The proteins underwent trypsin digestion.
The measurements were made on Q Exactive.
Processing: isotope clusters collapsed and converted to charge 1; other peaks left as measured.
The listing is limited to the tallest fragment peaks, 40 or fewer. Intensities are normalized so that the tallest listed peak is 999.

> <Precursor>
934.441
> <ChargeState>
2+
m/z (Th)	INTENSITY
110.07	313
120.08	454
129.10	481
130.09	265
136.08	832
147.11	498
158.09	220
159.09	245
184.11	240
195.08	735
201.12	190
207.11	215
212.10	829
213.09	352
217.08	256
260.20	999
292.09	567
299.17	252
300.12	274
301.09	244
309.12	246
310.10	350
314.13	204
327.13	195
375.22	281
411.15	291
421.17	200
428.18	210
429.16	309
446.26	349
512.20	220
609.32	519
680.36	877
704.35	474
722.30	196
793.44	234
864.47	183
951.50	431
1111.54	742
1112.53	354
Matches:
1. NPDTDTIC[+57.0215]SAIAYADLK [0.99]
Mods: carbamidomethylation on C8; Monoisotopic mass: 1866.8669 Da; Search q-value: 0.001
Labelled peaks: y1-H2O+ at 129.10 | y1-NH3+ at 130.09 | imm(Y) at 136.08 | y1+ at 147.11 | a2+ at 184.11 | b2-NH3+ at 195.08 | b2+ at 212.10 | int(PD) at 213.09 | int(DT) at 217.08 | y2+ at 260.20 | b3-H2O+ at 309.12 | b3-NH3+ at 310.10 | int(PDT) at 314.13 | b3+ at 327.13 | y3+ at 375.22 | b4-NH3+ at 411.15 | int(AYAD) at 421.17 | b4+ at 428.18 | int(PDTD) at 429.16 | y4+ at 446.26 | y5+ at 609.32 | y6+ at 680.36 | y7+ at 793.44 | y8+ at 864.47 | y9+ at 951.50 | y10+ at 1111.54